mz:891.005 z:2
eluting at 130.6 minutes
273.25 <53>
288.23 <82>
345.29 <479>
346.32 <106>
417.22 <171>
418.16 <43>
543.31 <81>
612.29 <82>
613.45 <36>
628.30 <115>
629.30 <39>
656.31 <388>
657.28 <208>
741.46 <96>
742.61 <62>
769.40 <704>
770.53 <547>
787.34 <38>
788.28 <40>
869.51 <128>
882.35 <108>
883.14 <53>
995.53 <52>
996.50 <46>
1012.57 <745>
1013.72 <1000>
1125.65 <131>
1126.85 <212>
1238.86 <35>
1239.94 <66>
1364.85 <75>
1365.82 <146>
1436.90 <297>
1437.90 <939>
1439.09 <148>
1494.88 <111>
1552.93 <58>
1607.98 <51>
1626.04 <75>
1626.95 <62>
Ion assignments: y9 = 1012.57, b5 = 769.40, b1 = 345.29, b4 = 656.31, y13 = 1436.90, b4 M+1 = 657.28, y3 = 417.22, y10 = 1125.65, a4 = 628.30, prec-H2O 2+ = 882.35, a5 = 741.46, y2 = 288.23, b3 = 543.31, b11 = 1364.85, y9-NH3 = 995.53, y3 M+1 = 418.16, y7 = 787.34, y11 = 1238.86
Best candidate: (tmt)-DPTLIPQGVVDELR, firm, 99%
Calculated mass: 1779.9934 Da | Protein match: Trehalase (PAPYR_6111, A0ABQ8UFV5) | Protein's organism: Paratrimastix pyriformis | Measured neutral mass: 1779.995 Da

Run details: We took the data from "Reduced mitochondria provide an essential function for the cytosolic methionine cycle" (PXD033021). This sample is of Paratrimastix pyriformis origin. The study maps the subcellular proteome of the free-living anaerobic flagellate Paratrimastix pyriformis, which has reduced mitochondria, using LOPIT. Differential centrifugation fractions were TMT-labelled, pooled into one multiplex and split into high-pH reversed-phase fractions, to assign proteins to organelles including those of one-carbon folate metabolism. Sample details: material: cells; tmt channels: differential centrifugation subcellular fractions (LOPIT). The proteins had been digested by trypsin. Fragmentation was carried out by CID, with Orbitrap Fusion as the instrument. Low-resolution MS/MS; allow 0.5 m/z on fragment masses.